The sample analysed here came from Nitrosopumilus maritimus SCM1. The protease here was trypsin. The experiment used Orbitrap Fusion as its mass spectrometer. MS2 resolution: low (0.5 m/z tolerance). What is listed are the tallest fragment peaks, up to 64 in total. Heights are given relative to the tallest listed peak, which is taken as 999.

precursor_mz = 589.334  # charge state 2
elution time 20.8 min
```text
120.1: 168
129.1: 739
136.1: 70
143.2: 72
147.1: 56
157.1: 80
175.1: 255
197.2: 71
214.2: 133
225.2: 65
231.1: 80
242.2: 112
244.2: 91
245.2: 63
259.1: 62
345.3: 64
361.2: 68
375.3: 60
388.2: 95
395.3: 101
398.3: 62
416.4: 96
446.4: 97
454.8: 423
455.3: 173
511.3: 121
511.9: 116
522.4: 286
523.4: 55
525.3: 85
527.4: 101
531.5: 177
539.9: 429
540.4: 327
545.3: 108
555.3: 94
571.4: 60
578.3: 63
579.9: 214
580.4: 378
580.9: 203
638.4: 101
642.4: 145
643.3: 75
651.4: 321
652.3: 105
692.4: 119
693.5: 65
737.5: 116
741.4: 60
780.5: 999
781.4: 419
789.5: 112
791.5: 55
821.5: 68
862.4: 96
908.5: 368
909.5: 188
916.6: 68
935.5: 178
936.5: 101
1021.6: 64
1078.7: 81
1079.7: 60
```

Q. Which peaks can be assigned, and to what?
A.
Imm-F: 120.1
a_2: 129.1
b_2: 157.1
y_1: 175.1
a_3: 242.2
y_2-H2O: 244.2
y_3: 375.3
b_4: 398.3
y_7 2+: 454.8
y_8 2+: 511.3
y_4: 522.4
y_4 13C: 523.4
b_5: 527.4
y_9 2+: 539.9
p-H2O 2+: 580.4
b_6-H2O: 638.4
y_5: 651.4
y_5 13C: 652.3
y_6: 780.5
y_6 13C: 781.4
y_7: 908.5
y_7 13C: 909.5
b_8: 916.6
y_8: 1021.6
y_9: 1078.7
y_9 13C: 1079.7

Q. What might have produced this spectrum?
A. VGLKEEFLSR, secure, 99%

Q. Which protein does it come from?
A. FeS assembly ATPase SufC (Nmar_0516, A9A1Z9), residues 137 to 146.

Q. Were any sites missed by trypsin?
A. 1, on the C-terminal side of K4.

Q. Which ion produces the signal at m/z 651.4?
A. m/z 651.4 represents y_5, namely the last 5 residues (EFLSR), charge 1+.

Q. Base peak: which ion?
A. That peak, m/z 780.5, is y_6: the last 6 residues (EEFLSR), charge 1+.